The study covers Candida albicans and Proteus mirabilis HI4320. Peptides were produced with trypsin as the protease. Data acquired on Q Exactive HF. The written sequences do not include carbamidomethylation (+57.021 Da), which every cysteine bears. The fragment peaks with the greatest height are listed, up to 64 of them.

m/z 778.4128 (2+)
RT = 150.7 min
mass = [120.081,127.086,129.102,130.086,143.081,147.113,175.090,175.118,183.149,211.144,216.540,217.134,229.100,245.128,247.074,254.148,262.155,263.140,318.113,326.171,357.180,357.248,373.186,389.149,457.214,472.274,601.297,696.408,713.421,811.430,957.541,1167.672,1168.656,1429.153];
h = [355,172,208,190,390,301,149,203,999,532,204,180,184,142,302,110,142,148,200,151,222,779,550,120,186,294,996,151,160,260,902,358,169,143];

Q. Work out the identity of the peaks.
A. 147.113 (y1); 357.248 (y3); 472.274 (y4); 713.421 (y6); 957.541 (y8); 1167.672 (y10); 143.081 (b2); 389.149 (b4); 129.102 (y1-H2O); 130.086 (y1-NH3); 318.113 (internal AMD); 326.171 (internal DPL); 357.180 (internal QLD); 373.186 (internal PFQ); 457.214 (internal MDPL); 601.297 (internal PFQLD); 696.408 (internal PLPFQL); 120.081 (immonium F)

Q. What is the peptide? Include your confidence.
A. AAMDPLPFQLDPIK [almost certain]

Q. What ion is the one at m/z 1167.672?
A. Ion: y10. m/z: 1167.672. Corresponds to the last 10 residues (PLPFQLDPIK), charge 1+.

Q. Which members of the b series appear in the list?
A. b2 and b4.

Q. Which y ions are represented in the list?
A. y1, y3, y4, y6, y8 and y10.